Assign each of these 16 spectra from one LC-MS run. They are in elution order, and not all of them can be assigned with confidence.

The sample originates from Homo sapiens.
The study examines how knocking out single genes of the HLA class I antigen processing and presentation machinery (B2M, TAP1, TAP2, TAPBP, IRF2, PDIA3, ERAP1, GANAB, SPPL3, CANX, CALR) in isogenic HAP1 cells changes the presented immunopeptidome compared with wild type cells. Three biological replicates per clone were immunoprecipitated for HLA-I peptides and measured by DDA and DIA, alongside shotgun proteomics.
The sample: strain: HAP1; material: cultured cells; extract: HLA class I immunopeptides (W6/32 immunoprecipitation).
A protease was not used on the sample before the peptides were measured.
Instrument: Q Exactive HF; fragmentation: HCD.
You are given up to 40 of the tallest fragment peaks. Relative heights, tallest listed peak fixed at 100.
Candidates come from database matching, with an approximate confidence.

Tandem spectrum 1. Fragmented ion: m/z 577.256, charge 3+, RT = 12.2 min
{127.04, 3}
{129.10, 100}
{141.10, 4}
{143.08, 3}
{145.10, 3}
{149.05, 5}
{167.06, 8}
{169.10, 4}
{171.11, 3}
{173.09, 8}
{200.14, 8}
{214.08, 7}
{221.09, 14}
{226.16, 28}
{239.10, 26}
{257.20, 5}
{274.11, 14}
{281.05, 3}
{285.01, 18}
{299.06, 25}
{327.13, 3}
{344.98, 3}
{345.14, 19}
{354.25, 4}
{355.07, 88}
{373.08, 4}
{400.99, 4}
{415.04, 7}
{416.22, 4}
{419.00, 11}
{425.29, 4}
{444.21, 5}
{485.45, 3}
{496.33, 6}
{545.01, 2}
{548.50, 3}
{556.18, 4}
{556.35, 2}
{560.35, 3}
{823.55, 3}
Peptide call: none found
Precursor neutral mass: 1728.746 Da

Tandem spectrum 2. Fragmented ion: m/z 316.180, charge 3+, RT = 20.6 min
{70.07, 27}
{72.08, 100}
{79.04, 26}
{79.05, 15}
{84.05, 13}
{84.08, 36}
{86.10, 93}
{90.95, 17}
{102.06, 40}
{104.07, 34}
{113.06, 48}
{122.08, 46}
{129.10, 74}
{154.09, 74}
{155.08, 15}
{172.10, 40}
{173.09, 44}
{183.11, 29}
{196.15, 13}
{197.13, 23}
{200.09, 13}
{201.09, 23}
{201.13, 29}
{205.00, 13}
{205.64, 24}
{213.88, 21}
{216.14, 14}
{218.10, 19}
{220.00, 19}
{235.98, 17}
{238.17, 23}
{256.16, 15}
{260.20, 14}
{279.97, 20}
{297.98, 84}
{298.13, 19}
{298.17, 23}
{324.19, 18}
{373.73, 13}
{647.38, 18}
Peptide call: unassigned
Precursor neutral mass: 945.518 Da

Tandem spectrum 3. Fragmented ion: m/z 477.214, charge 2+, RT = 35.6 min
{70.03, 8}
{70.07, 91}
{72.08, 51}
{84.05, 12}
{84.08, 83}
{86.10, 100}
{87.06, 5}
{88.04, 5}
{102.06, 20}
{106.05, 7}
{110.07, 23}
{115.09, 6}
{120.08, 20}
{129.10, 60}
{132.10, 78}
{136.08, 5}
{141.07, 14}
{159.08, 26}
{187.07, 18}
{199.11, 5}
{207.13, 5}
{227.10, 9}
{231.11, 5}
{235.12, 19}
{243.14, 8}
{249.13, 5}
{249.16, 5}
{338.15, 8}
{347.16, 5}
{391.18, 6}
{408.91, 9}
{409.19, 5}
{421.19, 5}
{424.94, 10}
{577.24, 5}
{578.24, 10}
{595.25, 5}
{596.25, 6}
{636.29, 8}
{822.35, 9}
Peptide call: not identified
Precursor neutral mass: 952.413 Da

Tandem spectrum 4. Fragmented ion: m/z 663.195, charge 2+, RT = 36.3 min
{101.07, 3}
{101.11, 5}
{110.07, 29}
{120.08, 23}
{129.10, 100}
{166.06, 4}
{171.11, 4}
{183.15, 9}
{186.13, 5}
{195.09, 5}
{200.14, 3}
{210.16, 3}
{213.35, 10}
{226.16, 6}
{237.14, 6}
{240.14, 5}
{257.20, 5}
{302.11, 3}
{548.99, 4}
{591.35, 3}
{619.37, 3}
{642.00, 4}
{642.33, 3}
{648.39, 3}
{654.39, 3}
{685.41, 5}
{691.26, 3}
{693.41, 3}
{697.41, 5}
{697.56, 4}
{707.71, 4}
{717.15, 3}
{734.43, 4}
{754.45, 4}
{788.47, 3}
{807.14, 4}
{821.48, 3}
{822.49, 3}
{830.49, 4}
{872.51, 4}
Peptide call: no peptide assigned
Precursor neutral mass: 1324.375 Da

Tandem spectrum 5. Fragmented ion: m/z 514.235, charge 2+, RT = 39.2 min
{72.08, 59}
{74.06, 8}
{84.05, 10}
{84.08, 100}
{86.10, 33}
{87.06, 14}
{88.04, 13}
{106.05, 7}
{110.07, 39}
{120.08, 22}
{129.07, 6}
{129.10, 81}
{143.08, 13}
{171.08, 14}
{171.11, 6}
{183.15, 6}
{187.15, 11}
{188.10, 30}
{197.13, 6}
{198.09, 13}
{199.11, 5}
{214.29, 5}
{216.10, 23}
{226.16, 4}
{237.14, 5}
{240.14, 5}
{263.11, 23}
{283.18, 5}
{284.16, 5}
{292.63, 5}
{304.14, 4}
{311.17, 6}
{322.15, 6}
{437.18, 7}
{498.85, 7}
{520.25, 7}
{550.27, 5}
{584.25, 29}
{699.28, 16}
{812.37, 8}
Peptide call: no confident match
Precursor neutral mass: 1026.455 Da

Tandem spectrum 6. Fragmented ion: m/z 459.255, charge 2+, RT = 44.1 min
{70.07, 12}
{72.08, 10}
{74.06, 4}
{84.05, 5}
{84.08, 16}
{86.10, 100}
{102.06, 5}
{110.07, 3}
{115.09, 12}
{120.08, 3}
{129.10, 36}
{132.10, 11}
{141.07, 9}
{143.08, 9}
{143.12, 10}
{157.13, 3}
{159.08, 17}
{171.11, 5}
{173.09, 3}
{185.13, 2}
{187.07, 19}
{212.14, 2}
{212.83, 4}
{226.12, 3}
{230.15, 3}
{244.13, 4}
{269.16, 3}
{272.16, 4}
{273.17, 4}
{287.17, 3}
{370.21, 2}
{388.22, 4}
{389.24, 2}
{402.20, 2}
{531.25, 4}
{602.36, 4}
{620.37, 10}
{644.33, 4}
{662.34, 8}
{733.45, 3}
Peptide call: AALGTDKEL - about even; or AAIGTDKEL - about even
The sequence fits with Ile and with Leu.
Precursor neutral mass: 916.495 Da
Ion assignments for the first candidate: imm. T at 74.06, imm. E-H2O at 84.05, imm. K-NH3 at 84.08, imm. L/I at 86.10, imm. E at 102.06, a2 at 115.09, y1 at 132.10, int GT-H2O at 141.07, b2 at 143.08, int LG-CO at 143.12, int AL-CO at 157.13, int GT at 159.08, int LG at 171.11, int AL at 185.13, int DK at 244.13, int LGT at 272.16, y7++ at 388.22, y3 at 389.24, int GTDK at 402.20, y6-H2O at 644.33, y6 at 662.34

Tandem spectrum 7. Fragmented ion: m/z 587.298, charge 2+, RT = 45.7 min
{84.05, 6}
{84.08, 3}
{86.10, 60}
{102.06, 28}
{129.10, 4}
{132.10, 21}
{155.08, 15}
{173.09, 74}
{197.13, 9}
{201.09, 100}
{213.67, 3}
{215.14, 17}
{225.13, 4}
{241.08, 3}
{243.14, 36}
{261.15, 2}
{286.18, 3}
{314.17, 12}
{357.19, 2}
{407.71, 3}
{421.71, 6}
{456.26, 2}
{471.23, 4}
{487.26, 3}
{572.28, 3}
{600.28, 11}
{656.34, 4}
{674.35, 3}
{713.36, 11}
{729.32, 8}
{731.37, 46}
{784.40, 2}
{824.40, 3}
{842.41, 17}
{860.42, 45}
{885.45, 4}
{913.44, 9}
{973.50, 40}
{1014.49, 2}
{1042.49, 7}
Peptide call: AELEGRQEEL - almost certain
Precursor neutral mass: 1172.581 Da
Ion assignments: imm. E-H2O at 84.05, imm. L/I at 86.10, imm. E at 102.06, y1 at 132.10, a2 at 173.09, b2 at 201.09, y2-H2O at 243.14, y2 at 261.15, a3 at 286.18, b3 at 314.17, y6-H2O++ at 357.19, y7-H2O++ at 421.71, int LEGR at 456.26, int EGRQ at 471.23, y8++ at 487.26, b6 at 656.34, y5 at 674.35, y6-H2O at 713.36, y6 at 731.37, b7 at 784.40, y7-H2O at 842.41, y7 at 860.42, a8 at 885.45, b8 at 913.44, y8 at 973.50, a9 at 1014.49, b9 at 1042.49

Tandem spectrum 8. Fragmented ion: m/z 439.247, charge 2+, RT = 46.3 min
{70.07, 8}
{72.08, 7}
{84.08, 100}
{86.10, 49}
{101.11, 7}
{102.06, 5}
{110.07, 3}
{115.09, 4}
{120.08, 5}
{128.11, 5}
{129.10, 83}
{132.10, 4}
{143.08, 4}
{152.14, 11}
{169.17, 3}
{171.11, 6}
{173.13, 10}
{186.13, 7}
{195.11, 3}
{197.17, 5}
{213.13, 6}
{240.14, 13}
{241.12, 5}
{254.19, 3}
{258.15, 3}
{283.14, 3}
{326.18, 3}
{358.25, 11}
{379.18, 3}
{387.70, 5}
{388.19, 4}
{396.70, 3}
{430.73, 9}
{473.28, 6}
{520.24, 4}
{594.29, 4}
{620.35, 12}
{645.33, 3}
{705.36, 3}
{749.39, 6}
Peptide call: unknown
Precursor neutral mass: 876.479 Da

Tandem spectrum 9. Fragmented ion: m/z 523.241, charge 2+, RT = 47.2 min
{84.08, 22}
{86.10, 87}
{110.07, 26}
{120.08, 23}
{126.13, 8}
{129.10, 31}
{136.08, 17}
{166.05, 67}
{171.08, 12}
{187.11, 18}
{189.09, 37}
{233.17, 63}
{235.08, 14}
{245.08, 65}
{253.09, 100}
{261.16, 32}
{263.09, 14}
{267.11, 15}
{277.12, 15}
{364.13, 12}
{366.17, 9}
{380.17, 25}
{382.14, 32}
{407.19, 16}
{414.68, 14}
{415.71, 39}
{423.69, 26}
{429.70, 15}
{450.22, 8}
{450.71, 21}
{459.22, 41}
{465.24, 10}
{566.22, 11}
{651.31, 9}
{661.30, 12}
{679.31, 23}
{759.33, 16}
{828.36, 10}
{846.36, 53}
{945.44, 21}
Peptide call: unknown
Precursor neutral mass: 1044.467 Da

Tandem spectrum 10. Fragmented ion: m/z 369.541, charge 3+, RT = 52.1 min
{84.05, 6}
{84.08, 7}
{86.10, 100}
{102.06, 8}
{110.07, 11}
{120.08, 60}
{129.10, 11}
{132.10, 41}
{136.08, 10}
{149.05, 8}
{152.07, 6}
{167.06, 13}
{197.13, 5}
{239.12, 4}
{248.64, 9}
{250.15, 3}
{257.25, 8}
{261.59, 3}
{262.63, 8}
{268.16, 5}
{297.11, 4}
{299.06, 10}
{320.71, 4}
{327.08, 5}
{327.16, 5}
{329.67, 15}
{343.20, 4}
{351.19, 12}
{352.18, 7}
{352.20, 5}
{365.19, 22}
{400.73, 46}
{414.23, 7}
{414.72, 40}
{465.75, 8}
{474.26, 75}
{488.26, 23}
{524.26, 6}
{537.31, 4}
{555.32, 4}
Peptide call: unknown
Precursor neutral mass: 1105.601 Da

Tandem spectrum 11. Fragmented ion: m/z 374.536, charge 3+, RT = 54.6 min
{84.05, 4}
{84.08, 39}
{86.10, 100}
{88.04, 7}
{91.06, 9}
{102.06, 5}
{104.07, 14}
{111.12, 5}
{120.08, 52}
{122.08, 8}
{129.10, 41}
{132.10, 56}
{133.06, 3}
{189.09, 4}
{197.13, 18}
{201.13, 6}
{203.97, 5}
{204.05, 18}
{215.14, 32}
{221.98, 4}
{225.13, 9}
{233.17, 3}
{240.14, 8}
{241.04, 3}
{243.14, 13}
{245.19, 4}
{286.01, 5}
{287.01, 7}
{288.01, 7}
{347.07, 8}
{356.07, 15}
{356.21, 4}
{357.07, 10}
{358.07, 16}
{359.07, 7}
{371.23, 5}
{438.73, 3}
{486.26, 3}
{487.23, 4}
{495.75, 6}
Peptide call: KELDKFDNL - almost certain
Precursor neutral mass: 1120.586 Da
Ion assignments: imm. E-H2O at 84.05, imm. K-NH3 at 84.08, imm. L/I at 86.10, imm. D at 88.04, imm. E at 102.06, imm. F at 120.08, y1 at 132.10, int EL-CO at 215.14, int EL-H2O at 225.13, b2-H2O at 240.14, int EL at 243.14, b3 at 371.23, b7++ at 438.73, b4 at 486.26, b8-NH3++ at 487.23, b8++ at 495.75

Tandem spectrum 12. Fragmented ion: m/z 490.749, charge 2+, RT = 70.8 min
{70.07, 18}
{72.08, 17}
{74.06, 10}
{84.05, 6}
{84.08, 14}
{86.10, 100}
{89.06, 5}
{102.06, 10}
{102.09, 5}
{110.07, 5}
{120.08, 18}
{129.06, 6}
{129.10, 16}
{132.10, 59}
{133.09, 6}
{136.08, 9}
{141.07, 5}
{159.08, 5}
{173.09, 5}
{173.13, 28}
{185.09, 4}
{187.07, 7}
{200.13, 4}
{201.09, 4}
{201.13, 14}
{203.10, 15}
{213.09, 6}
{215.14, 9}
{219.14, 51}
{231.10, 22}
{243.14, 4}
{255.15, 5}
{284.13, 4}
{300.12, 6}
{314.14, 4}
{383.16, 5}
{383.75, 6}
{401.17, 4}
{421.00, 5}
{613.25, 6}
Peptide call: TETESTLSL - highly likely
Precursor neutral mass: 979.483 Da
Ion assignments: a1 at 74.06, imm. E-H2O at 84.05, imm. L/I at 86.10, imm. E at 102.06, y1 at 132.10, y2-H2O at 201.13, a2 at 203.10, b2-H2O at 213.09, int TL at 215.14, y2 at 219.14, b2 at 231.10, b3-H2O at 314.14

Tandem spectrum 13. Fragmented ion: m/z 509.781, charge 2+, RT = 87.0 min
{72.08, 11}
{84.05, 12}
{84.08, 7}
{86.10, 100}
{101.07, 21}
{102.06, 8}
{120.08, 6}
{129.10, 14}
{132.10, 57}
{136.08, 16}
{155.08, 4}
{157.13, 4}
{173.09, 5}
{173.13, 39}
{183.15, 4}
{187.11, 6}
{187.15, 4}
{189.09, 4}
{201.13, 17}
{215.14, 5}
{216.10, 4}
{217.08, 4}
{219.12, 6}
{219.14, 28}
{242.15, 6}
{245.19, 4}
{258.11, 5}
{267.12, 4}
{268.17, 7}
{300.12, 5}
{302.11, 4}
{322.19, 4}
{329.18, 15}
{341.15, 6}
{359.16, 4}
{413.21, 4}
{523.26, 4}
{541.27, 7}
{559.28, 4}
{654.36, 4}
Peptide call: SLQETIQSL - highly likely
Precursor neutral mass: 1017.547 Da
Ion assignments: imm. E-H2O at 84.05, imm. L/I at 86.10, imm. Q at 101.07, imm. E at 102.06, y1 at 132.10, a2 at 173.13, int TI-CO at 187.15, b2 at 201.13, int TI at 215.14, int QS at 216.10, y2 at 219.14, int LQ at 242.15, int QE at 258.11, b3 at 329.18, int QET-H2O at 341.15, int QET at 359.16, b5-H2O at 541.27, b5 at 559.28, b6-H2O at 654.36

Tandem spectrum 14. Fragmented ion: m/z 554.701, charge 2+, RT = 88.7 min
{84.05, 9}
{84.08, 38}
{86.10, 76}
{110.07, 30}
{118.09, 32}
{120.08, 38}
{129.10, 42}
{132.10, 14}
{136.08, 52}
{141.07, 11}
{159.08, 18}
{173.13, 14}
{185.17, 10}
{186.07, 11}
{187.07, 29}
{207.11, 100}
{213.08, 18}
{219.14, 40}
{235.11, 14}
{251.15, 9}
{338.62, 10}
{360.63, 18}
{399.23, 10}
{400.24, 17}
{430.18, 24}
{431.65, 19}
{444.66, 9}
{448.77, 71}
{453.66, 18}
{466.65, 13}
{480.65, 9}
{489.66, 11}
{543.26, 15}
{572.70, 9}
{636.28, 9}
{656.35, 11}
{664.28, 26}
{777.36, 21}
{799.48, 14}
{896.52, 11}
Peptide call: no peptide assigned
Precursor neutral mass: 1107.387 Da

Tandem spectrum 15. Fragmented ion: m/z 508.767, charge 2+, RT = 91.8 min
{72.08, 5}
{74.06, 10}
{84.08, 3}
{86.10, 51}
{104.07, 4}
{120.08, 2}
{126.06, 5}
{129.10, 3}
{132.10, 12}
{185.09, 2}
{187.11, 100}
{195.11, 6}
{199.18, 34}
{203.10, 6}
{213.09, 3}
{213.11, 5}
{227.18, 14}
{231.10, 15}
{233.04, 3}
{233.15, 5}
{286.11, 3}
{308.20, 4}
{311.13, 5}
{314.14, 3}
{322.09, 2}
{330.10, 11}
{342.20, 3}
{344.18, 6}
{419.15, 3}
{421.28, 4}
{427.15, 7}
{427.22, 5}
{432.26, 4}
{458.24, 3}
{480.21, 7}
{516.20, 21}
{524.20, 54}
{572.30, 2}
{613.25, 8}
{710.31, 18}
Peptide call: TEILDPDTL - almost certain
Precursor neutral mass: 1015.519 Da
Ion assignments: a1 at 74.06, imm. L/I at 86.10, y1 at 132.10, a2 at 203.10, b2-H2O at 213.09, b2 at 231.10, y2 at 233.15, int PDT at 314.14, int ILD at 342.20, b3 at 344.18, y4-H2O at 427.22, b5 at 572.30

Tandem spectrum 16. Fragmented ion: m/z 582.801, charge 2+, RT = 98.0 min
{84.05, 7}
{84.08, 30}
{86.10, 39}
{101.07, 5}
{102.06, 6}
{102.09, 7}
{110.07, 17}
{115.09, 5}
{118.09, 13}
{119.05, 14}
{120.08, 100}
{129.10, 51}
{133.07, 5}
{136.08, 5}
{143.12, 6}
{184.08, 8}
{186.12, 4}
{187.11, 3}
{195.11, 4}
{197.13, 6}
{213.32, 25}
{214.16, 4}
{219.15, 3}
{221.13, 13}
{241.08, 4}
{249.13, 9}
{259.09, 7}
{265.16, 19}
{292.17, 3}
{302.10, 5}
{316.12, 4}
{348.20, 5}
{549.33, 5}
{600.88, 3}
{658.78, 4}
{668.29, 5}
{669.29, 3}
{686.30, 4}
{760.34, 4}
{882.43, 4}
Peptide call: unassigned
Precursor neutral mass: 1163.587 Da